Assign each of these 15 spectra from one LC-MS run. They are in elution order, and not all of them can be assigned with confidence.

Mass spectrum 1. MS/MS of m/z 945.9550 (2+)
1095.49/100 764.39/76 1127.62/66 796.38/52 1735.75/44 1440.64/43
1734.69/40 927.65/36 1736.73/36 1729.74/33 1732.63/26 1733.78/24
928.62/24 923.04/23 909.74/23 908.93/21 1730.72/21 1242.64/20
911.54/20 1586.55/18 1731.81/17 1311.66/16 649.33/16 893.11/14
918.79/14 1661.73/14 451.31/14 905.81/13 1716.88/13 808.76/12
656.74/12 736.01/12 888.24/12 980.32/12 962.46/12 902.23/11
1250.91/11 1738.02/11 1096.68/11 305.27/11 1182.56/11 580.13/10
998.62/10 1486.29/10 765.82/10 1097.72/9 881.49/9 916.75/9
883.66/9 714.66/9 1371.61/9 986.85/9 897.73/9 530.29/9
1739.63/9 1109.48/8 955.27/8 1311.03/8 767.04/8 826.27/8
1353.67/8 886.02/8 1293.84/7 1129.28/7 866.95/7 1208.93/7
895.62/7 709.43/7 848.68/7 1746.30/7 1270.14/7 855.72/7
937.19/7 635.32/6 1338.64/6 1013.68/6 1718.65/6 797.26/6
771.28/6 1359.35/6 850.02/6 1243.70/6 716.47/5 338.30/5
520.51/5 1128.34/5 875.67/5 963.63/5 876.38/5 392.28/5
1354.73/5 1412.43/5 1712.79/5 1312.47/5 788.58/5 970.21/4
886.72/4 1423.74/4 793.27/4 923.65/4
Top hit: [TMTpro]-SQEDSEDSEEK[TMTpro] (0.99)
Precursor error: -1.7 ppm; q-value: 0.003
Annotation:
392.28,b1
451.31,y1
649.33,b3
709.43,y3
764.39,b4
796.38,y4
797.26,y4 iso1
911.54,y5
937.19,precursor-H2O^2+
962.46,b6-H2O
963.63,b6-H2O iso1
1095.49,b7
1096.68,b7 iso1
1127.62,y7
1182.56,b8
1242.64,y8
1243.70,y8 iso1
1311.66,b9
1312.47,b9 iso1
1353.67,y9-H2O
1354.73,y9-H2O iso1
1371.61,y9
1423.74,b10-NH3
1440.64,b10

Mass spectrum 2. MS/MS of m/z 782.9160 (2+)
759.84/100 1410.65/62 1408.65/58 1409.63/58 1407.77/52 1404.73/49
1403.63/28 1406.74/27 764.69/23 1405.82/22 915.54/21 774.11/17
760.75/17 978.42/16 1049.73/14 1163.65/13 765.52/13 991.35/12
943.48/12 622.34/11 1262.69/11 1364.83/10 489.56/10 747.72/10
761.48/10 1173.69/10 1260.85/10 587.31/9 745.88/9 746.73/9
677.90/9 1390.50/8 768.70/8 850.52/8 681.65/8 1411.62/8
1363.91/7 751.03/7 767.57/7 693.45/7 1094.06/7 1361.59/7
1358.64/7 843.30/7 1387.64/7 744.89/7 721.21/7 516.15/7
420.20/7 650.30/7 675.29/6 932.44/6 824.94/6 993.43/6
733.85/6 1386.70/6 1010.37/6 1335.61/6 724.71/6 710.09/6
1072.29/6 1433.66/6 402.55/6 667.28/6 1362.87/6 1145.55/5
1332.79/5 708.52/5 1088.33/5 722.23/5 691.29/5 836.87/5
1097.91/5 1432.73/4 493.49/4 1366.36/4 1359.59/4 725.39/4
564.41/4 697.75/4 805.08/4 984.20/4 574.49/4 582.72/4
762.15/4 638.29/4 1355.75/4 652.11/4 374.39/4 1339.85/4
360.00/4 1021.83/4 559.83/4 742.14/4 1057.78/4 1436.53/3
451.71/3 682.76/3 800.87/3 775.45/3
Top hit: [TMTpro]-STES[Formyl]LQANVQR (0.20); or [TMTpro]-S[Formyl]TESLQANVQR (0.15); or none of these (0.65)
The site of the modification is ambiguous.
Annotation for the leading candidate:
587.31,y5
622.34,b3
774.11,precursor-H2O^2+
850.52,b5
943.48,y8
978.42,b6
1145.55,b8-H2O
1163.65,b8
1173.69,y10
1262.69,b9

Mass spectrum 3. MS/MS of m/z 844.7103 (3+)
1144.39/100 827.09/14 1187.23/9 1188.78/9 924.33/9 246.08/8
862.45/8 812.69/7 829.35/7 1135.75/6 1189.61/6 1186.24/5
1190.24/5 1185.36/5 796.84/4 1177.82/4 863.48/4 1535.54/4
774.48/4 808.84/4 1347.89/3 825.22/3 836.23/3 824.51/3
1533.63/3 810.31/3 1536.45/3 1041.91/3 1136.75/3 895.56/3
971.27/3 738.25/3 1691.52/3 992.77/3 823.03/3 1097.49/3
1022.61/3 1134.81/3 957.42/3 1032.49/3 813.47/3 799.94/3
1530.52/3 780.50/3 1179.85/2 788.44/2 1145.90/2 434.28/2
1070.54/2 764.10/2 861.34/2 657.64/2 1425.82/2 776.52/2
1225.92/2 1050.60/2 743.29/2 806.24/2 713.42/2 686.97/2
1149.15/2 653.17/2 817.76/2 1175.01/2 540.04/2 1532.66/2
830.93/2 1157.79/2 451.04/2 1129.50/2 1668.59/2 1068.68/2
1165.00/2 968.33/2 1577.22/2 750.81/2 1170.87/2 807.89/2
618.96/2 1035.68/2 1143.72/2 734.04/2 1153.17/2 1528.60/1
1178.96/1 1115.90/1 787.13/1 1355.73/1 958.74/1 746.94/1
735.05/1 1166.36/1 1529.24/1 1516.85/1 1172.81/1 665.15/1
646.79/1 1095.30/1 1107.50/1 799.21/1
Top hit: no reliable match

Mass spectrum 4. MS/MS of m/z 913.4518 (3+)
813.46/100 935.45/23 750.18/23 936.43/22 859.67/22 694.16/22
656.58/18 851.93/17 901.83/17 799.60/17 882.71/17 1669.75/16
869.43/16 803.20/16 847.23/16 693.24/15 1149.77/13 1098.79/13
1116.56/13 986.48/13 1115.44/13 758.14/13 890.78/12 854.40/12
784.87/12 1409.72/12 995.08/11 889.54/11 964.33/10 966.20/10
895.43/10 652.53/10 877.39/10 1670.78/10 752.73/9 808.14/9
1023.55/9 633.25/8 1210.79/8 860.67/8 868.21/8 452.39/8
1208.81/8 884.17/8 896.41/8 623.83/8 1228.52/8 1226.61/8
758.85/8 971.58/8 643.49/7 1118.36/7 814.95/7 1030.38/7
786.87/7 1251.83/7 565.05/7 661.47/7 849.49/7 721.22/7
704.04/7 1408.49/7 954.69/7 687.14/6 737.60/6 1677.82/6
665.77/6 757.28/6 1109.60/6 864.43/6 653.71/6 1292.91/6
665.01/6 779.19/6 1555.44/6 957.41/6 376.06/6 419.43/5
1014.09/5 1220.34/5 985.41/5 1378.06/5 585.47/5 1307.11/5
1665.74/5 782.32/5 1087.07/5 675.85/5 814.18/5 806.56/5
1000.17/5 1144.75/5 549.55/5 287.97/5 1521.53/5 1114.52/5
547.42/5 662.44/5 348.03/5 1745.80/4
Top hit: [TMTpro]-ANSQTEPDSSSTLDSYGQNK[TMTpro] via the M+1 peak (0.99)
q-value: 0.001
Annotation:
376.06,b1
693.24,y3
750.18,y4
752.73,y11^2+
869.43,b14^2+
895.43,y5-H2O
901.83,y14^2+
935.45,b6
966.20,y15^2+
1087.07,b18^2+
1115.44,y7
1228.52,y8
1408.49,b11

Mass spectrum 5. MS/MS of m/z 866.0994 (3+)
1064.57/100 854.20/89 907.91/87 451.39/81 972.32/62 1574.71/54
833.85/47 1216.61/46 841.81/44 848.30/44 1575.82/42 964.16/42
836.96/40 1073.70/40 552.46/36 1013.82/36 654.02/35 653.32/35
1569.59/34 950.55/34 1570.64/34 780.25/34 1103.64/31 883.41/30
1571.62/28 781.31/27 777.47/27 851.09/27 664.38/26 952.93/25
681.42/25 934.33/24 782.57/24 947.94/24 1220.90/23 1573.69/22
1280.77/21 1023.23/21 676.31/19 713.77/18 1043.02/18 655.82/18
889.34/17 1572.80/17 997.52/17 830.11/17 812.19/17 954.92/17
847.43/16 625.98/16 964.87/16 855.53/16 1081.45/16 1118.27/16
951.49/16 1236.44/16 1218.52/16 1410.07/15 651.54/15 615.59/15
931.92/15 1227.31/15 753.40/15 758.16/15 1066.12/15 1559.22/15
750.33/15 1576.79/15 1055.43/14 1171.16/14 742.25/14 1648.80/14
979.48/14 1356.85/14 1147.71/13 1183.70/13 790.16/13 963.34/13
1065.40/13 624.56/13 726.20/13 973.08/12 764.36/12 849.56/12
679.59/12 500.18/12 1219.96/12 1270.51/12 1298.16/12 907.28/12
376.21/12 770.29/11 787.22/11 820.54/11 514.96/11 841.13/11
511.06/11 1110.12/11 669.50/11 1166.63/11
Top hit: [TMTpro]-SENGLEFTSSGS[Formyl]ANTETTK[TMTpro] (0.70); or [TMTpro]-SENGLEFTSS[Formyl]GSANTETTK[TMTpro] (0.10); or none of these (0.20)
The site of the modification is ambiguous.
Annotation for the leading candidate:
451.39,y1
552.46,y2
653.32,y3
664.38,y10^2+ or a4
782.57,y4
848.30,b14-H2O^2+
883.41,y5
907.91,b15^2+
934.33,b6
952.93,y15^2+
972.32,b16^2+
979.48,y6-H2O
997.52,y6
1023.23,b17^2+
1064.57,b18-H2O^2+ or b7-NH3
1073.70,b18^2+
1081.45,b7
1183.70,y8
1356.85,b10

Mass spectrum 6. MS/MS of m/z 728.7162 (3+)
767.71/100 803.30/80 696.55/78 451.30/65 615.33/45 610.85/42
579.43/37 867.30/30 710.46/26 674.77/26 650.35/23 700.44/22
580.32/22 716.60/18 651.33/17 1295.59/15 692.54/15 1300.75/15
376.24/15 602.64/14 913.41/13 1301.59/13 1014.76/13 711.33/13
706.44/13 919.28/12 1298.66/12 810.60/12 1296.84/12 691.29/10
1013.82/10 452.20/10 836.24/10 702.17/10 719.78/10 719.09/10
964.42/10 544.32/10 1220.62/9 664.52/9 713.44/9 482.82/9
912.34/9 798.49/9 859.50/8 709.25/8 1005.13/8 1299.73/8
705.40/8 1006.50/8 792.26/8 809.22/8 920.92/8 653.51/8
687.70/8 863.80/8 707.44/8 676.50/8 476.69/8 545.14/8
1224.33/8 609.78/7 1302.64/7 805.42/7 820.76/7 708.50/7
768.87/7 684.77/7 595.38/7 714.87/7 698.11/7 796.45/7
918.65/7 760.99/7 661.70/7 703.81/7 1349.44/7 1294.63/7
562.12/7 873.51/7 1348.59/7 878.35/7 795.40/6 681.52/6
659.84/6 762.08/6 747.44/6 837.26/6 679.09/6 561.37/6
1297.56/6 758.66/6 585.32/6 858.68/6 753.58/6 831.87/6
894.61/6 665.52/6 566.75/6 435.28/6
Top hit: [TMTpro]-QVGQEN[Deamidated]QMQWAQK[TMTpro] (0.55); or [TMTpro]-Q[Deamidated]VGQENQMQWAQK[TMTpro] (0.15); or [TMTpro]-QVGQENQ[Deamidated]MQWAQK[TMTpro] (0.10); or none of these (0.20)
The site of the modification is ambiguous.
Annotation for the leading candidate:
451.30,y1
452.20,y1 iso1
482.82,y5^2+
579.43,y2
610.85,b8^2+
650.35,y3
674.77,b9^2+
700.44,b4-NH3
767.71,b10^2+
798.49,y10^2+
803.30,b11^2+
836.24,y4
837.26,y4 iso1
867.30,b12^2+
964.42,y5
1220.62,b8
1348.59,b9
1349.44,b9 iso1

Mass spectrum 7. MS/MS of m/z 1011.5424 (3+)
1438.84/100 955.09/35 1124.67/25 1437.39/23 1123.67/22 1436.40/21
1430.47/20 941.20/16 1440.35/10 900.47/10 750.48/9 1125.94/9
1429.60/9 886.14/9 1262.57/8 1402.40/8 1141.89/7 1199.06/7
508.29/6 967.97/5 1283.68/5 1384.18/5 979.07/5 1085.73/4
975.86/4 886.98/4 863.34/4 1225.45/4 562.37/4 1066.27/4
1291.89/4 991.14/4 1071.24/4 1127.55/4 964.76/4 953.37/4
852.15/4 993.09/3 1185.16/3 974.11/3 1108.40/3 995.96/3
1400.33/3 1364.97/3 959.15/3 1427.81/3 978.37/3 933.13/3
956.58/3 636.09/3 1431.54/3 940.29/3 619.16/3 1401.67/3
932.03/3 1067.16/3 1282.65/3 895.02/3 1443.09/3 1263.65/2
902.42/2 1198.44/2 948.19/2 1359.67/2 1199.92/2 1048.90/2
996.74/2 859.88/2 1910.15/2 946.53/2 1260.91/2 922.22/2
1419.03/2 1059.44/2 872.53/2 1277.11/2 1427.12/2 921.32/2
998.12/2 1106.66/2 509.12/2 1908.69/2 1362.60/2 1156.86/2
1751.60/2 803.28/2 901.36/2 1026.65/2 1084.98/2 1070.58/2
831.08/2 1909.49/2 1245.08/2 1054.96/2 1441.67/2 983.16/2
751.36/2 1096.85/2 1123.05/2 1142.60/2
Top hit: [TMTpro]-YK[TMTpro]PVCNQVECHPYLNQGK[TMTpro] (0.99)
Precursor error: -4.6 ppm
Annotation:
508.29,y2
509.12,y2 iso1
750.48,y4
751.36,y4 iso1
872.53,a2
900.47,b2
901.36,b2 iso1
955.09,b11^2+
1085.73,b13^2+
1123.67,y7
1199.06,b15^2+
1291.89,b17^2+
1910.15,b11

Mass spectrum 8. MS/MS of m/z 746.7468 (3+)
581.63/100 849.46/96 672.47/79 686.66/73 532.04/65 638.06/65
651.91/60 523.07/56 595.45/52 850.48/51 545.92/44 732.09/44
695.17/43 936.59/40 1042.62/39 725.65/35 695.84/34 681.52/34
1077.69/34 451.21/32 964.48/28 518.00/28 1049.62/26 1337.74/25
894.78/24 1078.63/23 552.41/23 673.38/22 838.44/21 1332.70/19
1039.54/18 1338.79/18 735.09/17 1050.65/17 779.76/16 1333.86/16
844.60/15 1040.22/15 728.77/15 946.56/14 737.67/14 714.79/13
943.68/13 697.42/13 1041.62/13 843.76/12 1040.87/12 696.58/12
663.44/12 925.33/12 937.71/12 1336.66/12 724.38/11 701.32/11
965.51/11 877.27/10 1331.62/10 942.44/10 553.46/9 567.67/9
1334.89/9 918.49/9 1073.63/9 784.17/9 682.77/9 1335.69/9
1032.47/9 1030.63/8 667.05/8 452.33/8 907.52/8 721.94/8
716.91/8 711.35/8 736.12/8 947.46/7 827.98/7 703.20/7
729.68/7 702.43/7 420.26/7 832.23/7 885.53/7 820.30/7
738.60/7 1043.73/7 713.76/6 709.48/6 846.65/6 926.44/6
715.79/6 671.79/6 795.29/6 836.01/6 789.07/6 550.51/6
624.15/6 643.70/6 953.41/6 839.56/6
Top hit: no confident match

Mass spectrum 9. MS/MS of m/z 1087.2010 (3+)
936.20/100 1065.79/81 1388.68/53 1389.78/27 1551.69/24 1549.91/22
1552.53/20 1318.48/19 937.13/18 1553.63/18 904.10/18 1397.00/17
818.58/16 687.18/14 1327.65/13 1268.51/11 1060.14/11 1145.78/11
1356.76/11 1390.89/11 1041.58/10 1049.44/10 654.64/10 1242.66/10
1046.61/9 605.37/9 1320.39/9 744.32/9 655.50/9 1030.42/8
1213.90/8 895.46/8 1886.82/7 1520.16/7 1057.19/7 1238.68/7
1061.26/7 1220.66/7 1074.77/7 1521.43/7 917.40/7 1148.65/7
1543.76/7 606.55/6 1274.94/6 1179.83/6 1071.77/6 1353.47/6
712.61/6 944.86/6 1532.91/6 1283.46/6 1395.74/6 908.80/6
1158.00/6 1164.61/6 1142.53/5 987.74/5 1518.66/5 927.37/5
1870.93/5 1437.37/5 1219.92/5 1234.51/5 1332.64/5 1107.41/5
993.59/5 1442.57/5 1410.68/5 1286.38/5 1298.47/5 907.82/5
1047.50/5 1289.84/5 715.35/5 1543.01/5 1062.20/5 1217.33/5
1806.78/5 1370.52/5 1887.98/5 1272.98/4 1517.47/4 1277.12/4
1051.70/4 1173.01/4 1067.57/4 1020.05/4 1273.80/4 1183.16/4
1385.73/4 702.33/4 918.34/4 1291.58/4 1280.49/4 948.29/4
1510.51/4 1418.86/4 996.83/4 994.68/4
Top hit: [TMTpro]-ALAEEVEVQDGPNDDGEMFM[Oxidation]RPGK[TMTpro] via the M+1 peak (0.60); or [TMTpro]-ALAEEVEVQDGPNDDGEM[Oxidation]FMRPGK[TMTpro] via the M+1 peak (0.35)
The site of the modification is ambiguous.
Annotation for the leading candidate:
605.37,y3
687.18,y9^2+
818.58,b5
936.20,y14^2+
993.59,y15^2+
1046.61,b7
1047.50,b7 iso1
1145.78,b8
1327.65,b21^2+
1385.73,y22^2+
1388.68,b10
1389.78,b10 iso1
1543.01,b12
1870.93,y14
1886.82,b15
1887.98,b15 iso1

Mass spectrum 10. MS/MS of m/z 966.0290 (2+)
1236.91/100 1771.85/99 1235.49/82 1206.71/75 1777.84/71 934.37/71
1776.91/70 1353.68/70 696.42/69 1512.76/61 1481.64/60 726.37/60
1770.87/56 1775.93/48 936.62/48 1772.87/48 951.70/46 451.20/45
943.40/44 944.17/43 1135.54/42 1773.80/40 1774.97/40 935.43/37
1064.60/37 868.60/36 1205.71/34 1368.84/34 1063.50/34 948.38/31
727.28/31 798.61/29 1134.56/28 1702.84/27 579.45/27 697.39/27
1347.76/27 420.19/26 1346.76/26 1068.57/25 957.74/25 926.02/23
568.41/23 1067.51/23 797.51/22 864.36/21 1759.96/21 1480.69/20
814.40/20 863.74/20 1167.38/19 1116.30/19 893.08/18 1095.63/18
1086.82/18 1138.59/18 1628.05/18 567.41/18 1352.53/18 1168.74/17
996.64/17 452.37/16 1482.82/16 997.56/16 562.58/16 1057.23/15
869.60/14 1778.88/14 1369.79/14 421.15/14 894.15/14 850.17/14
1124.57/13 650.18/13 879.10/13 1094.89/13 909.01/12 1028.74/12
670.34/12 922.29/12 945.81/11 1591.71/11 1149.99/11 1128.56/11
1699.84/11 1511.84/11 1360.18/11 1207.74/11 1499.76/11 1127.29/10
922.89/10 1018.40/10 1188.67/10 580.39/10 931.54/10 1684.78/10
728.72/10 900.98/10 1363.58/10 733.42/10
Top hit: [TMTpro]-DFT[Formyl]PAAQAAFQK[TMTpro] (0.90)
Precursor error: -0.6 ppm; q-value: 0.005
Annotation:
420.19,b1
451.20,y1
452.37,y1 iso1
567.41,b2
579.45,y2
580.39,y2 iso1
696.42,b3
697.39,b3 iso1
726.37,y3
727.28,y3 iso1
797.51,y4
864.36,b5
868.60,y5
869.60,y5 iso1
996.64,y6
1063.50,b7
1067.51,y7
1134.56,b8
1138.59,y8
1205.71,b9
1235.49,y9
1346.76,y10-H2O
1352.53,b10
1480.69,b11
1511.84,y11

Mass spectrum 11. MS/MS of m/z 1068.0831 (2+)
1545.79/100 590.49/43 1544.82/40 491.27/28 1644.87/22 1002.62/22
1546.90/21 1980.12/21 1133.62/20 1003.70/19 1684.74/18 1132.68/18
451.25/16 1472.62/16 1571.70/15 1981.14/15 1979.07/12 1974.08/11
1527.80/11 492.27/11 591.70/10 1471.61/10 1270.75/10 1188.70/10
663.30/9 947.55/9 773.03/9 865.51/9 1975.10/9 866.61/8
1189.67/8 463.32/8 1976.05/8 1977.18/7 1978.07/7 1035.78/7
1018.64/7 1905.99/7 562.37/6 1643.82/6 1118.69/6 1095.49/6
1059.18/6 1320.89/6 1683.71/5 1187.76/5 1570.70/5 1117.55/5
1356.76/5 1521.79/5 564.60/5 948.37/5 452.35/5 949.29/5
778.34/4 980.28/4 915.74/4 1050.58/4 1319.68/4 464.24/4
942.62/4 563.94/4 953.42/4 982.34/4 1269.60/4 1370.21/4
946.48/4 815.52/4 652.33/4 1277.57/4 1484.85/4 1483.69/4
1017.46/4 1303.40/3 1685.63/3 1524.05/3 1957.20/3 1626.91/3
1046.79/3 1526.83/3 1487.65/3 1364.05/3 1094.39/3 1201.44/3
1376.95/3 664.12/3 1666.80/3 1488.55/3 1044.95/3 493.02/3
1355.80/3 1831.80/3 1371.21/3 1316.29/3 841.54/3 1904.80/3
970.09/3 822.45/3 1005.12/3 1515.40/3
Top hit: [TMTpro]-WVPQMADHSDVLK[TMTpro] via the M+1 peak (0.99)
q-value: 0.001
Annotation:
451.25,y1
452.35,y1 iso1
463.32,a1
491.27,b1
492.27,b1 iso1
562.37,a2
564.60,y2
590.49,b2
663.30,y3
664.12,y3 iso1
773.03,y11^2+
778.34,y4
815.52,b4
822.45,y12^2+
865.51,y5
946.48,b5
1002.62,y6
1017.46,b6
1117.55,y7
1132.68,b7
1188.70,y8
1189.67,y8 iso1
1269.60,b8
1319.68,y9
1356.76,b9
1471.61,b10
1526.83,y11-H2O
1527.80,y11-NH3
1544.82,y11
1570.70,b11
1626.91,y12-NH3
1643.82,y12
1666.80,b12-NH3
1683.71,b12

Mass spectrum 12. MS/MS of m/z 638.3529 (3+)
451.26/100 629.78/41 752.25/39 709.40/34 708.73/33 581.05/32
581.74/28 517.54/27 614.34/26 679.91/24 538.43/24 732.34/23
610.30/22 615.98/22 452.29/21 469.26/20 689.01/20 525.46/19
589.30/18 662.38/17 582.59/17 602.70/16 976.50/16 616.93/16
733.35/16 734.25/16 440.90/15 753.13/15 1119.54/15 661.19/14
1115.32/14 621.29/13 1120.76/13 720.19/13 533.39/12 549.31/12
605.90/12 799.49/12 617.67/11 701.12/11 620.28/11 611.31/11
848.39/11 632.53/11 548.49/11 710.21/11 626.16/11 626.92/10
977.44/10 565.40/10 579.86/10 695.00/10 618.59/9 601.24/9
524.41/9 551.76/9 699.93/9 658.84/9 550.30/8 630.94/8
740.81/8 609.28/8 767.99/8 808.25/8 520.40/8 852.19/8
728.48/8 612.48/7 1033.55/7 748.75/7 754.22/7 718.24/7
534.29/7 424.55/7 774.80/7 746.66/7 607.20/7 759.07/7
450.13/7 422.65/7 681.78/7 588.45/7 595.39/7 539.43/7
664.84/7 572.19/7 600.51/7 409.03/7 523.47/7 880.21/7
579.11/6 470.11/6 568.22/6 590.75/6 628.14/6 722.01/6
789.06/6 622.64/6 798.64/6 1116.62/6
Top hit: [TMTpro]-MLLADQGQS[Formyl]WK[TMTpro] (0.90)
Precursor error: -0.3 ppm; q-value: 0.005
Annotation:
451.26,y1
452.29,y1 iso1
469.26,y5^2+
533.39,y6^2+
549.31,b2
581.05,b8^2+
590.75,y7^2+
620.28,y2-NH3
629.78,b9-H2O^2+
662.38,b3
752.25,y3
753.13,y3 iso1
848.39,b5
976.50,b6
977.44,b6 iso1
1033.55,b7

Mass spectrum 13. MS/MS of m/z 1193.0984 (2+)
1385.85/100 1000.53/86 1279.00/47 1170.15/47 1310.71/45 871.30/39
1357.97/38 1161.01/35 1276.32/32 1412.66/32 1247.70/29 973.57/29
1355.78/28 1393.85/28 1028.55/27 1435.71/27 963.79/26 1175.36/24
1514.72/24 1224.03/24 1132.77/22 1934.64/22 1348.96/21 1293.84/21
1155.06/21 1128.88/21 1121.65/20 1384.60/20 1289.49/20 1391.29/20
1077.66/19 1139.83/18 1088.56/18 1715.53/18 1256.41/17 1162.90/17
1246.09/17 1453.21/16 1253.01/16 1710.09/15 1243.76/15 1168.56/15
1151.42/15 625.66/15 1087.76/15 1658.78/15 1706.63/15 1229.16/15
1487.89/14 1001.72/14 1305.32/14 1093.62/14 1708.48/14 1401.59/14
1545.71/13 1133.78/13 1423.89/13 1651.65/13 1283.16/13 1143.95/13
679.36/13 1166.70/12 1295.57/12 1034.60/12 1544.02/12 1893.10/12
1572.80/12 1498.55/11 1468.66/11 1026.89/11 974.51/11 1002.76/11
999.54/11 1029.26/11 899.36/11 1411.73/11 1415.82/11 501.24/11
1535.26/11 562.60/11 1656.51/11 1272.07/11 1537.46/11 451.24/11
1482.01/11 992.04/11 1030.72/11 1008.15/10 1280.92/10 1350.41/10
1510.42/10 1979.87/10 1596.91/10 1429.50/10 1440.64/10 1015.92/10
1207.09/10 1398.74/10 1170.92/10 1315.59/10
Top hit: [TMTpro]-TSAC[Carbamidomethyl]FEPSLDYMVT[Formyl]K[TMTpro] (0.90)
Precursor error: -2.8 ppm; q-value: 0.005
Annotation:
451.24,y1
679.36,y3
871.30,b5
973.57,y5
974.51,y5 iso1
1000.53,b6
1001.72,b6 iso1
1088.56,y6
1385.85,y9
1412.66,b10
1514.72,y10
1706.63,b12
1893.10,y13
1979.87,y14

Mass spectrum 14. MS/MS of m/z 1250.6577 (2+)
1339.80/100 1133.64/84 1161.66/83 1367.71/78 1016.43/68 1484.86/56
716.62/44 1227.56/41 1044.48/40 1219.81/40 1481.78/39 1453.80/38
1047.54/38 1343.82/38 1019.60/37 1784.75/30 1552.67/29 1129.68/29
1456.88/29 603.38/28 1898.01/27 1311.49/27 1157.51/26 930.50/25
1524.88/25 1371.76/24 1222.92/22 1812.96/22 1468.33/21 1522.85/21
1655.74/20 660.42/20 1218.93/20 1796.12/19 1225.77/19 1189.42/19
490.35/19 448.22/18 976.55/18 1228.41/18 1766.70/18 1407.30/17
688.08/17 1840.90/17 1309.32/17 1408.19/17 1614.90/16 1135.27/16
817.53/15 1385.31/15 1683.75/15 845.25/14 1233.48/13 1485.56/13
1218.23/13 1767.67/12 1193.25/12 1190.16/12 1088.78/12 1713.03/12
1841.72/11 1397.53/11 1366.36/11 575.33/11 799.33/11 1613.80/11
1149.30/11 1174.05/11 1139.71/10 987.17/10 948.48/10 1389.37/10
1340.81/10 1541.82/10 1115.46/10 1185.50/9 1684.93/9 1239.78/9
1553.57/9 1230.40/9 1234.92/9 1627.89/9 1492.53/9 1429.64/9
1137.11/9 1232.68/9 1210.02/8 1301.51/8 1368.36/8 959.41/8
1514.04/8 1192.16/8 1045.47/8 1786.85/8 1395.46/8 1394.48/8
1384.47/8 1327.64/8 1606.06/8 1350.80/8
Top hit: no peptide assigned

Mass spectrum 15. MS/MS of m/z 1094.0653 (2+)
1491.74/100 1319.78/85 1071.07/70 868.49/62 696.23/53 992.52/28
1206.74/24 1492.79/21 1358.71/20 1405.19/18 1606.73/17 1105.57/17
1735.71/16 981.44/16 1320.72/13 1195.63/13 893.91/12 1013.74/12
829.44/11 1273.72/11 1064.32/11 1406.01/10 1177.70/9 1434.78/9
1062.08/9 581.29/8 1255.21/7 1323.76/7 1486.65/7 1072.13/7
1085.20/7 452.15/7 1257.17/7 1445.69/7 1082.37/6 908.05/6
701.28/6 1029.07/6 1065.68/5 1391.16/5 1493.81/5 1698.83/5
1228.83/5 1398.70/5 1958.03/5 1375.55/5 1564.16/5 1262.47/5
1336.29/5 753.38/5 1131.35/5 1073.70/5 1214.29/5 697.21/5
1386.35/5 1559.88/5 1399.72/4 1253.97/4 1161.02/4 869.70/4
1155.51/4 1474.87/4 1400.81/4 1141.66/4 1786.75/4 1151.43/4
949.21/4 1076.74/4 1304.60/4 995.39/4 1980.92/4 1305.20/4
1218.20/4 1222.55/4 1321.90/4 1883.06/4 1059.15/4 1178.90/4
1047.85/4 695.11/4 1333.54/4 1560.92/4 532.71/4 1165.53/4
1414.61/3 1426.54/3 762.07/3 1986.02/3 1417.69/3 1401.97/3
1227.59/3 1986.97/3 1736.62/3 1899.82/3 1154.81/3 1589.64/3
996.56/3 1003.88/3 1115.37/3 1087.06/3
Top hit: [TMTpro]-FEDGDLTLYQS[Formyl]NAILR (0.85); or none of these (0.15)
Precursor error: -0.9 ppm; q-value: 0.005
Annotation:
452.15,b1
581.29,b2
696.23,b3
697.21,b3 iso1
701.28,y6
753.38,b4
829.44,y7
868.49,b5 or y15^2+
981.44,b6
992.52,y8
1085.20,precursor-H2O^2+
1105.57,y9
1177.70,b8-H2O
1195.63,b8
1206.74,y10
1319.78,y11
1320.72,y11 iso1
1358.71,b9
1417.69,y12-NH3
1434.78,y12
1486.65,b10
1491.74,y13
1492.79,y13 iso1
1606.73,y14
1698.83,b12-NH3
1735.71,y15
1736.62,y15 iso1
1786.75,b13
1899.82,b14

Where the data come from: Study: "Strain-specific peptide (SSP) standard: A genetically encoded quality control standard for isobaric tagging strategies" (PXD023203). The sample was obtained from Mus musculus. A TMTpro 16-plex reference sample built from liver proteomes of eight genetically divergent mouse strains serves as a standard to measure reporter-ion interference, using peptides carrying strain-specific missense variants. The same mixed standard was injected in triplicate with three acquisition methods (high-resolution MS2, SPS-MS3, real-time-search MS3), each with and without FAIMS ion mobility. The sample: material: liver; mixed channels: liver from 8 mouse strains (129S1/SvImJ, A/J, C57BL/6J, CAST/EiJ, NOD/ShiLtJ, NZO/HlLtJ, PWK/PhJ, WSB/EiJ). Digestion was done with trypsin. The instrument was Orbitrap Eclipse, and the fragmentation method was CID. The fragment scans are low resolution (about ±0.5 m/z).